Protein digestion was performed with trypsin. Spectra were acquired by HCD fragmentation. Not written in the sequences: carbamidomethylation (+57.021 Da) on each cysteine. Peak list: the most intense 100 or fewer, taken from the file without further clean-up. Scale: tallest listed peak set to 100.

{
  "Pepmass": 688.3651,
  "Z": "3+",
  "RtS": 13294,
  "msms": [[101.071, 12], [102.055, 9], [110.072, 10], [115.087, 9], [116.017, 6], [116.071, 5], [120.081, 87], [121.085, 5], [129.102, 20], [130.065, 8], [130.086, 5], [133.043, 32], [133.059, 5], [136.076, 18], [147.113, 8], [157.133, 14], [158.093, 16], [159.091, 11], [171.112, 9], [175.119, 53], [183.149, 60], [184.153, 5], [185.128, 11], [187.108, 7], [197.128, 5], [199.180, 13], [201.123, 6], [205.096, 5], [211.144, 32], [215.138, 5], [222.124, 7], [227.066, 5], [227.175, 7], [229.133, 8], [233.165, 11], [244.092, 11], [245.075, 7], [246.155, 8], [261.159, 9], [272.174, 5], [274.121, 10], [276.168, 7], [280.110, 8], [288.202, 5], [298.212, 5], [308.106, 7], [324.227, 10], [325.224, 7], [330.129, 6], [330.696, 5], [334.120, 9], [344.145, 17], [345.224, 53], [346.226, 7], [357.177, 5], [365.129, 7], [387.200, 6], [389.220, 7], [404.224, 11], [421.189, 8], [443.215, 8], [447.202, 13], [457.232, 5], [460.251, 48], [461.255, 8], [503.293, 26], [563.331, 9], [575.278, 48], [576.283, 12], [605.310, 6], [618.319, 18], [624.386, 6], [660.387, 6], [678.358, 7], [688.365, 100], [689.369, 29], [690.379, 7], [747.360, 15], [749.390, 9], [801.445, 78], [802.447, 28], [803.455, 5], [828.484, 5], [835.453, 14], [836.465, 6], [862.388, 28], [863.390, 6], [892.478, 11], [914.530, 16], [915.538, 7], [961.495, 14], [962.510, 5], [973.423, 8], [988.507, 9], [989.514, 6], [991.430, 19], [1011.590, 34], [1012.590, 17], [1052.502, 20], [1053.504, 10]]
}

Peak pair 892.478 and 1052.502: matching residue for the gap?
The two peaks differ by 160.024; this matches cysteine (C) with carbamidomethylation, residue mass 160.031.

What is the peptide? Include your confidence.
KLM[Oxidation]WLFGCPLLLDDVAR [99%]

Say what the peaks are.
imm. F: 120.081
imm. F iso1: 121.085
imm. C(cam): 133.043
y1-NH3: 158.093
imm. W: 159.091
y1: 175.119
y2: 246.155
internal-PLL: 324.227
b3-CH4SO: 325.224
internal-DDV: 330.129
internal-LDD: 344.145
y3: 345.224
y3 iso1: 346.226
internal-FGC: 365.129
b3: 389.220
internal-LDDV: 443.215
internal-LLDD: 457.232
y4: 460.251
y4 iso1: 461.255
y5: 575.278
y5 iso1: 576.283
b5-CH4SO: 624.386
precursor+++: 688.365
y7: 801.445
y7 iso1: 802.447
y7 iso2: 803.455
b6: 835.453
b7: 892.478
y8: 914.530
y8 iso1: 915.538
b8-CH4SO: 988.507
b8-CH4SO iso1: 989.514
y9: 1011.590
y9 iso1: 1012.590
b8: 1052.502
b8 iso1: 1053.504

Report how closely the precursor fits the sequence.
The calculated value is m/z 688.3654, and the resulting error is -0.4 ppm.

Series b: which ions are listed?
b3, b6, b7 and b8.

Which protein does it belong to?
Phosphoribosylformylglycinamidine synthase (PFAS, O15067), residues 59 to 75.